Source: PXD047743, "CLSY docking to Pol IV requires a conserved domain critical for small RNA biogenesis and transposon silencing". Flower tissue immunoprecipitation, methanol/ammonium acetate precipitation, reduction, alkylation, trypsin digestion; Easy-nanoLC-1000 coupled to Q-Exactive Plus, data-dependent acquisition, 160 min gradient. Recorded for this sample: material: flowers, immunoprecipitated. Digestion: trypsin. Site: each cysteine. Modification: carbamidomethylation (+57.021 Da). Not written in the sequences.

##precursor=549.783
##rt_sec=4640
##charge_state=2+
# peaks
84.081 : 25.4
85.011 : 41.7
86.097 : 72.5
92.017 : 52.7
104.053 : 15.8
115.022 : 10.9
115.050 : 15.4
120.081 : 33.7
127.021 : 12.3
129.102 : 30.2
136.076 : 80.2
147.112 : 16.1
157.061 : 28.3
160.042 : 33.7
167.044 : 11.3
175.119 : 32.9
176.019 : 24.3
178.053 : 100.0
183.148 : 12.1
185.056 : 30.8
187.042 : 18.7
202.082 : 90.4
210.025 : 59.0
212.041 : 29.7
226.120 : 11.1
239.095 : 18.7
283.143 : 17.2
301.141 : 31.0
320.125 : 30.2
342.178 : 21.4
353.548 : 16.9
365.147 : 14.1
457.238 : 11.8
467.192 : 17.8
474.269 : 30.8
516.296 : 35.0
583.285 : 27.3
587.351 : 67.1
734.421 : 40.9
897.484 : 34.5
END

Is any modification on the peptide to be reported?
No, there is none to report.

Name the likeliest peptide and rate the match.
#1 SNYFLNNVK, secure, 99%

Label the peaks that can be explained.
147.112 (y1), 474.269 (y4), 587.351 (y5), 734.421 (y6), 897.484 (y7), 202.082 (b2), 365.147 (b3), 129.102 (y1-H2O), 457.238 (y4-NH3), 185.056 (b2-NH3), 342.178 (LNN internal), 84.081 (imm(K-NH3)), 86.097 (imm(L/I)), 120.081 (imm(F)), 136.076 (imm(Y))

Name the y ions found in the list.
y1, y4, y5, y6 and y7.